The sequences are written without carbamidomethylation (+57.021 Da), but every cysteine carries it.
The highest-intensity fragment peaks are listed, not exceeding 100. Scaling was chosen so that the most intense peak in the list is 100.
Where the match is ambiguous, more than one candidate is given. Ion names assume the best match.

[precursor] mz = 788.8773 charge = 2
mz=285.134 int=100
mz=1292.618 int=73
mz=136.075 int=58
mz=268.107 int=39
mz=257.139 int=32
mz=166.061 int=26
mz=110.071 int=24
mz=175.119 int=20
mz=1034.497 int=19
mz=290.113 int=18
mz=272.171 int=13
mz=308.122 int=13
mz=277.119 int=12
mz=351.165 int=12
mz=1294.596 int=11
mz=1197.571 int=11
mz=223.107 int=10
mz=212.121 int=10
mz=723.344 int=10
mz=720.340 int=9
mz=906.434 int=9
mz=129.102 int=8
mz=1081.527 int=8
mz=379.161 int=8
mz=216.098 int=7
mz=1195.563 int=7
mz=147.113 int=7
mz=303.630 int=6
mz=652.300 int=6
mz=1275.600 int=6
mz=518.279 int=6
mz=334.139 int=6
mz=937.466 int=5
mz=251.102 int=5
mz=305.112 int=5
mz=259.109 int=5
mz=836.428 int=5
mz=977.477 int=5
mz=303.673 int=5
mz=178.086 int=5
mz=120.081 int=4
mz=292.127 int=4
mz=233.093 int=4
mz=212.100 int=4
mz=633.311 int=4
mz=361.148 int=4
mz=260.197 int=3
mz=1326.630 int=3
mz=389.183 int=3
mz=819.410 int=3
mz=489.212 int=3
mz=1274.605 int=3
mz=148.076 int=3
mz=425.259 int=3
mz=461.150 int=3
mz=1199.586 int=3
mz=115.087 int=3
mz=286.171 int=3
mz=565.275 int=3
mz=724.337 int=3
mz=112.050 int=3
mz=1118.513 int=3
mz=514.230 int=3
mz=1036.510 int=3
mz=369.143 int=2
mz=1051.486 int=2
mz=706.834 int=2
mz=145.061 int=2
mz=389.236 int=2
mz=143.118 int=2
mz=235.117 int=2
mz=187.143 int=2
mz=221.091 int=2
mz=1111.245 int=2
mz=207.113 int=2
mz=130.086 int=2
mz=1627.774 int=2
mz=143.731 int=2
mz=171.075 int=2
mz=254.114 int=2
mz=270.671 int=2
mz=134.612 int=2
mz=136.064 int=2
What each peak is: y1 at 175.119; y5 at 565.275; y6 at 652.300; y7 at 723.344; y8 at 836.428; y9 at 937.466; y11 at 1081.527; y12 at 1195.563; y13 at 1292.618; b2 at 285.134; y8-NH3 at 819.410; y13-H2O at 1274.605; y13-NH3 at 1275.600; y14-NH3(2+) at 706.834; a2 at 257.139; internal GS at 145.061; internal SAG at 216.098; internal HP at 235.117; imm H at 110.071; imm F at 120.081
What it could be:
  FHPNGSTLASAGFDR | 99%
Mods: none
Chemical formula: C69H101N21O22
Theoretical neutral mass: 1575.7430 Da
Mass error: -1.9 ppm
Intensity explained: 43%
Cleavages seen: 9 of 14
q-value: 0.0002
Measured neutral mass: 1575.740 Da
Order taken from the database: F1-H2, G5-S6, A11-D14
Probably mixed in: YSGAYGASVSDEELK (2+, m/z 788.36): y1 at 147.113; b2 at 251.102; y2 at 260.197; b3 at 308.122; b4 at 379.161; y3 at 389.236; y4 at 518.279; y5 at 633.311; y6 at 720.340; y8 at 906.434; y9 at 977.477; y10 at 1034.497

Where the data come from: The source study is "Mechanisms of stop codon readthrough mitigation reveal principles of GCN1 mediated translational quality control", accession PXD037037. The study's record names Caenorhabditis elegans and Homo sapiens. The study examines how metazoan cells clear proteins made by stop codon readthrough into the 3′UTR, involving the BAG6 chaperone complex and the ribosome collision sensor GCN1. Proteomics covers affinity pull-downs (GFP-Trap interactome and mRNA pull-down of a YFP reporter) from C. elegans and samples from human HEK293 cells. The peptides result from digestion with trypsin. Instrument: Q Exactive HF (fragmentation by HCD).